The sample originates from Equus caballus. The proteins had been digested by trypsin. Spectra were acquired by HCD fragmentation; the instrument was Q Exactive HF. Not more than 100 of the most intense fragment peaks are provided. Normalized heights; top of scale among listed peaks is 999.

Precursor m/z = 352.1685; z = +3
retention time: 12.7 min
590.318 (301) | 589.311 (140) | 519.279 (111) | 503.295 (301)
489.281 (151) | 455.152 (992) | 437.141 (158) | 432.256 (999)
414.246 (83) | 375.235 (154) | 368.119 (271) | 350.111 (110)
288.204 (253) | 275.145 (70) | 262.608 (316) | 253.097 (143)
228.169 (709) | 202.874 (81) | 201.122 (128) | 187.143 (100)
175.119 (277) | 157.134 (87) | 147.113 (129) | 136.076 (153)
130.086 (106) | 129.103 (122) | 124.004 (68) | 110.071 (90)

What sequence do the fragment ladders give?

The precursor at m/z 352.1685, charge 3+, has a neutral mass of 1053.484 Da.

y ions in order from the C-terminus, measured from water plus a proton (19.018):
y1 175.119: +156.101 = R
y2 288.204: +113.085 = L/I
y3 375.235: +87.031 = S
y4 432.256: +57.021 = G
y5 503.295: +71.039 = A
MH+ minus the last y ion: 551.20 = residues left unassigned

With a proton (1.007) as the starting point, the b ladder from the N-terminus reads:
b2 253.097: +252.090 = tentatively D + H, order unknown
b3 368.119: +115.022 = D
b4 455.152: +87.033 = S

Given the precursor mass, the b ion at 455.152 and the y ion at 503.295 break bonds that are 97.05 apart: P

Combined: <252.090>DSPAGSLR. These steps give only the mass of each gap. I and L are not distinguished.

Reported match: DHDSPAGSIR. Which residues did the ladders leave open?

DH weighs 252.086, for the gap of 252.090.
Total: 1053.484 Da calculated, 1053.484 Da from the precursor.

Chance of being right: 0.99
Peaks accounted for: Imm-H (110.071) | y1 (175.119) | internal SI (201.122) | b2 (253.097) | y2 (288.204) | b3-H2O (350.111) | b3 (368.119) | y3 (375.235) | y4-H2O (414.246) | y4 (432.256) | b4-H2O (437.141) | b4 (455.152) | y5 (503.295)